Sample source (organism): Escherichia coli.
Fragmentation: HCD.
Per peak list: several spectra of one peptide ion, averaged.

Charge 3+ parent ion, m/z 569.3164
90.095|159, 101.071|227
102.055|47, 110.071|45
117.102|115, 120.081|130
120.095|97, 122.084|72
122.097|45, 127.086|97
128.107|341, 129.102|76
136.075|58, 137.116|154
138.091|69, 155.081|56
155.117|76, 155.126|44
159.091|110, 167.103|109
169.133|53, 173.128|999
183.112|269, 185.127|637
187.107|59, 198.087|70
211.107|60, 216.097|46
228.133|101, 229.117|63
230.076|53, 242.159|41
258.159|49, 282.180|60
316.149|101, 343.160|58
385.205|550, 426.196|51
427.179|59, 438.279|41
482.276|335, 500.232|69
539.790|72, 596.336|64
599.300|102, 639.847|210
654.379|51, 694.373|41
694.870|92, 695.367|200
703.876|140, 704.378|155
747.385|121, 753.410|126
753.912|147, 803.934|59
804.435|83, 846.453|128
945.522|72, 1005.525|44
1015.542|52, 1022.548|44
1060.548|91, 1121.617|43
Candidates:
- VTVQSLDVVR[+10.0083]VDAER[+10.0083] - 99%
Modified residues: a heavy SILAC label on R10 and a heavy SILAC label on R15 | Molecular formula: C59[13C]12H124N14[15N]8O25 | Monoisotopic mass: 1704.9273 Da | Bond coverage: 11 of 14 | From protein: Large ribosomal subunit protein uL3 (rplC, P60438) | Location: 170-184 | Organism: Escherichia coli
Assignments: 185.127 (y1); 385.205 (y3); 500.232 (y4); 599.300 (y5); 482.276 (y8²⁺); 539.790 (y9²⁺); 596.336 (y10²⁺); 639.847 (y11²⁺); 703.876 (y12²⁺); 753.410 (y13²⁺); 803.934 (y14²⁺); 694.870 (y12-H2O²⁺); 695.367 (y12-NH3²⁺); 183.112 (b2-H2O); 282.180 (b3-H2O); 173.128 (a2); 198.087 (int(QS-H2O)); 216.097 (int(QS)); 228.133 (int(VQ)); 229.117 (int(LD)); 316.149 (int(SLD)); 101.071 (imm(Q)); 102.055 (imm(E)); 704.378 (y12²⁺+i); 753.912 (y13²⁺+i); 804.435 (y14²⁺+i)